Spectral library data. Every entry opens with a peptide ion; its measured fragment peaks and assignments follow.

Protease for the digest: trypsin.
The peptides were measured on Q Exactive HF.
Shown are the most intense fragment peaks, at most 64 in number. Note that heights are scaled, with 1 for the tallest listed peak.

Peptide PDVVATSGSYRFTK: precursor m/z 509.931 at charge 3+
129.102[0.179] [y1-H2O]
130.086[0.070] [y1-NH3]
131.118[0.063]
136.076[0.056] [imm Y]
143.118[0.050] [VA-CO internal]
147.113[0.101] [y1]
171.113[0.090] [VA internal]
171.149[0.137] [VV-CO internal]
173.092[0.054] [AT internal]
173.128[0.055]
175.119[0.076]
185.092[0.281] [a2]
187.108[0.136] [DV-CO internal]
195.076[0.054] [b2-H2O]
199.144[0.117] [VV internal]
213.087[0.956] [b2]
215.103[0.194] [DV internal]
215.114[0.060]
225.123[0.054]
231.097[0.236]
232.140[0.100]
241.082[0.191]
242.150[0.318]
248.160[0.059] [y2]
259.092[0.342]
284.160[0.055] [a3]
303.177[0.224]
312.155[0.413] [b3]
314.171[0.093] [DVV internal]
314.184[0.057]
314.684[0.062]
326.171[0.121]
354.166[0.247]
365.218[0.053]
371.192[0.110]
372.176[0.054]
383.228[0.083] [a4]
404.225[1.000]
411.223[0.115] [b4]
429.726[0.086] [y7^2+]
454.265[0.051] [a5]
473.243[0.188] [y8^2+]
482.224[0.121]
482.260[0.076] [b5]
517.309[0.992]
523.766[0.356] [y9^2+]
550.280[0.111] [y10-H2O^2+]
559.285[0.552] [y10^2+]
599.814[0.105] [y11-H2O^2+]
608.819[0.518] [y11^2+]
628.340[0.230]
645.367[0.558]
658.353[0.280] [y12^2+]
674.382[0.102]
714.392[0.095] [y5]
715.867[0.347] [y13^2+]
758.451[0.331]
801.426[0.087] [y6]
858.445[0.329] [y7]
928.462[0.050]
945.478[0.427] [y8]
1046.525[0.353] [y9]
1117.562[0.371] [y10]
1216.631[0.057] [y11]
Posterior probability: 99%

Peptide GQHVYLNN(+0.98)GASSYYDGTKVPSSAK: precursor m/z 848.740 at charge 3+
129.102[0.164] [y1-H2O]
130.086[0.057] [y1-NH3]
136.076[0.286] [imm Y]
147.113[0.112] [y1]
174.160[0.104]
186.087[0.057] [b2]
209.139[0.084] [HV-CO internal]
237.134[0.167] [HV internal]
305.135[0.272] [b3-H2O]
305.181[0.076] [y3]
323.146[0.896] [b3]
394.219[0.184] [a4]
422.214[0.693] [b4]
437.753[0.198] [y9^2+]
471.255[0.064] [y5-H2O]
489.266[1.000] [y5]
495.265[0.069] [y10^2+]
557.283[0.086] [a5]
576.797[0.113] [y11^2+]
585.277[0.293] [b5]
588.335[0.218] [y6]
658.325[0.057] [y12^2+]
658.830[0.090] [y12^2+ 13C]
670.366[0.071] [a6]
698.359[0.246] [b6]
701.844[0.095] [y13^2+]
716.432[0.115] [y7]
745.361[0.114] [y14^2+]
781.039[0.066]
781.375[0.126]
787.044[0.431] [y22^3+]
809.385[0.247] [y16^2+]
812.402[0.166] [b7]
830.424[0.054]
837.059[0.089]
837.726[0.080]
842.733[0.106] [precursor-H2O^3+]
843.066[0.231] [precursor-NH3^3+]
857.893[0.060] [y17-H2O^2+]
866.903[0.307] [y17^2+]
874.496[0.272] [y9]
915.920[0.074]
923.925[0.317] [y18^2+]
924.425[0.450] [y18^2+ 13C]
971.956[0.068] [y19-NH3^2+]
980.465[0.282] [y19^2+]
980.966[0.380] [y19^2+ 13C]
989.524[0.283] [y10]
1028.472[0.056] [b19^2+]
1028.975[0.120] [b19^2+ 13C]
1053.492[0.114] [y20-NH3^2+]
1055.487[0.110] [b10]
1061.999[0.525] [y20^2+]
1062.500[0.863] [y20^2+ 13C]
1111.532[0.225] [y21^2+]
1129.525[0.059]
1152.585[0.255] [y11]
1180.572[0.068]
1211.549[0.070] [b12-H2O]
1315.647[0.103] [y12]
1402.686[0.076] [y13]
1403.688[0.081] [y13 13C]
1617.773[0.054] [y16]
1671.709[0.080]
Posterior probability: 99%

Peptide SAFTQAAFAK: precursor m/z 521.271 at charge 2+
120.081[1.000] [imm F]
129.102[0.708] [y1-H2O]
130.086[0.053] [y1-NH3]
131.081[0.481] [a2]
136.075[0.056]
147.113[0.200] [y1]
159.076[0.272] [b2]
167.055[0.047]
173.128[0.071]
174.160[0.501]
176.107[0.097]
191.118[0.047]
195.087[0.054]
201.123[0.201] [y2-NH3]
207.097[0.081]
218.150[0.157] [y2]
221.128[0.224] [FT-CO internal]
223.063[0.060]
223.082[0.072]
227.102[0.045]
230.113[0.074] [TQ internal]
231.112[0.068] [FT-H2O internal]
249.123[0.176] [FT internal]
261.123[0.080]
284.160[0.077]
288.155[0.049]
290.150[0.052] [AAF internal]
296.196[0.208]
299.061[0.151]
300.061[0.064]
301.057[0.078]
306.144[0.126] [b3]
314.207[0.052]
356.196[0.106]
365.217[0.211] [y3]
368.702[0.048] [y7^2+]
372.187[0.049] [TQAA internal]
373.207[0.073]
374.207[0.177]
386.146[0.075]
401.239[0.055]
414.234[0.326]
429.244[0.080]
433.231[0.231] [y8-H2O^2+]
436.255[0.162] [y4]
442.237[0.047] [y8^2+]
468.750[0.058] [y9-H2O^2+]
476.776[0.103]
485.783[0.074]
499.229[0.046]
501.244[0.052]
507.292[0.400] [y5]
512.268[0.070] [precursor-H2O^2+]
519.257[0.060]
601.365[0.059]
617.339[0.075]
618.323[0.171] [y6-NH3]
635.350[0.454] [y6]
730.406[0.058]
736.397[0.844] [y7]
746.380[0.078]
827.462[0.080]
865.455[0.073] [y8-H2O]
883.465[0.511] [y8]
Posterior probability: 99%

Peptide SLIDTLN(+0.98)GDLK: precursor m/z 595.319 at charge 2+
120.081[0.050]
129.102[0.543] [y1-H2O]
133.086[0.084]
136.076[0.091]
140.143[0.053]
147.113[0.058] [y1]
171.149[0.054]
173.128[0.795] [a2]
174.160[1.000]
201.123[0.414] [b2]
210.025[0.050]
229.118[0.118]
260.196[0.146] [y2]
432.209[0.066]
432.244[0.198] [y4]
445.253[0.459]
447.270[0.050]
451.740[0.052]
460.203[0.090]
468.751[0.063]
469.238[0.102]
477.753[0.063]
478.214[0.191]
481.264[0.052]
481.752[0.055]
482.762[0.053]
486.256[0.065] [y9-H2O^2+]
489.767[0.073]
490.269[0.097]
491.763[0.079]
496.759[0.103]
498.774[0.105]
503.765[0.079]
504.268[0.133]
504.755[0.117]
505.763[0.230]
506.209[0.429]
512.770[0.201]
513.274[0.289]
514.770[0.056]
516.290[0.716]
518.753[0.083]
521.778[0.100]
524.219[0.196]
526.767[0.055]
527.268[0.102]
535.774[0.058]
536.274[0.073]
542.678[0.067]
547.270[0.133] [y5]
550.273[0.070]
550.767[0.062]
577.353[0.090]
577.397[0.109]
578.388[0.140]
597.214[0.059]
660.355[0.165] [y6]
712.315[0.050]
730.326[0.050]
761.403[0.304] [y7]
858.417[0.067] [y8-H2O]
876.429[0.591] [y8]
971.503[0.068] [y9-H2O]
989.512[0.442] [y9]
Posterior probability: 95%